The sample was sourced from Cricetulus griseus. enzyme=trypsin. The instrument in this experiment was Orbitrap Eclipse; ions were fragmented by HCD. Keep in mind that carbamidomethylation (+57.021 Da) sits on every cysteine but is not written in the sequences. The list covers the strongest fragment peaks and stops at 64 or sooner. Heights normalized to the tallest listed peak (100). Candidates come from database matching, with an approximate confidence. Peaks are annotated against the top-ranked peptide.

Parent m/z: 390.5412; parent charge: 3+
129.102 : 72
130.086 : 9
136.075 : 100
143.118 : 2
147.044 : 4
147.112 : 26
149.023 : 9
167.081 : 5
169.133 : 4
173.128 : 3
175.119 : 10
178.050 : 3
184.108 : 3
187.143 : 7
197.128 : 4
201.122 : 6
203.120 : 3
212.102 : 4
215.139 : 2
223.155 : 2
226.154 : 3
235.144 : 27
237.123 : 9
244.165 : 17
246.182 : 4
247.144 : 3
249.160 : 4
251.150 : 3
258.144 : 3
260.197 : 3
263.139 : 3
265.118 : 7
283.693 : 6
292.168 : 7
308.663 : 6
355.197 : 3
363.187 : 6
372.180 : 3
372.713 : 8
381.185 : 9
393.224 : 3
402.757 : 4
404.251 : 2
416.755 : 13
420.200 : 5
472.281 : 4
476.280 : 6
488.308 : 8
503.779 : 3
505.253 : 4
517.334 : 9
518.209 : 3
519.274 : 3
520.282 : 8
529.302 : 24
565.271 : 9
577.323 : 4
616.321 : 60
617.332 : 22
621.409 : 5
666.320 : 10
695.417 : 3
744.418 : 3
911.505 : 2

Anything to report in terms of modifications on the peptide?
None.

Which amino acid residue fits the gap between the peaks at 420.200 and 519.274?
Difference 99.074, in line with valine (V) (residue mass 99.068).

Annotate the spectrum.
{"y1": 175.119, "y3": 420.200, "y4": 519.274, "y5": 616.321, "y5^2": 308.663, "y6": 744.418, "y6^2": 372.713, "y8^2": 503.779, "b2": 263.139, "a2": 235.144, "Imm-Y": 136.075}

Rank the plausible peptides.
YVYKPVMNR
Confidence: 0.99

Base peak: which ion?
It is Imm-Y at m/z 136.075: the immonium ion of tyrosine.

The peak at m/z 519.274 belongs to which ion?
The m/z 519.274 peak is y4, meaning the last 4 residues (VMNR), charge 1+.

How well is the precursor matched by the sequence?
Theoretical m/z = 390.5427, thus error = -3.9 ppm.

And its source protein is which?
Arginyl-tRNA--protein transferase 1 (Ate1, A0A8C2MA08), residues 61 to 69.